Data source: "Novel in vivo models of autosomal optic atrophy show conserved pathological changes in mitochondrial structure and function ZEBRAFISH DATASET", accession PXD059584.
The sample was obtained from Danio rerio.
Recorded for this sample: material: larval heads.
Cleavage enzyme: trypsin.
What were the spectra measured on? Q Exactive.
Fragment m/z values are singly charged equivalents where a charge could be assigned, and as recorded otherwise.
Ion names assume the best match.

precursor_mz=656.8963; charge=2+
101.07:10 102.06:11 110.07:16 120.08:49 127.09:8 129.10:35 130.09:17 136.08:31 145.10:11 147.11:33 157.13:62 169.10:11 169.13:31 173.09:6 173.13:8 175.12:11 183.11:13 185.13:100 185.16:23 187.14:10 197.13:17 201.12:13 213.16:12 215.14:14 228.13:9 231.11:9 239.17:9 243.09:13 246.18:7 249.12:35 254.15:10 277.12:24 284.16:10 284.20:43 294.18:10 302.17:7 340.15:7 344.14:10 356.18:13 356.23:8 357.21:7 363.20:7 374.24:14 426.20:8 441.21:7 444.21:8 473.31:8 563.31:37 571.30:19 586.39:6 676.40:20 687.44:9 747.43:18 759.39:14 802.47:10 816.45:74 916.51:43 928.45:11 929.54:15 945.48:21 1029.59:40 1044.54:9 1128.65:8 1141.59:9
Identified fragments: y_1 = 147.11, y_2 = 246.18, y_3 = 374.24, y_4 = 473.31, y_5 = 586.39, y_6 = 687.44, y_7 = 802.47, y_8 = 916.51, y_9 = 1029.59, y_10 = 1128.65, b_2 = 185.13, b_3 = 284.20, y_1-H2O = 129.10, y_1-NH3 = 130.09, y_3-H2O = 356.23, y_3-NH3 = 357.21, a_2 = 157.13, int. LNDT = 444.21, immonium Q = 101.07
Interpretation: ALVLNDTLVQVK
Assignment confidence: firm, 99%
Also possible: none close
Monoisotopic mass: 1311.7762 Da | Mass error: +1.4 ppm | Intensity explained: 39% | Cleavages seen: 10 of 11 | Source protein: H1 histone family, member X (h1-10, Q802U8) | Taxon: Danio rerio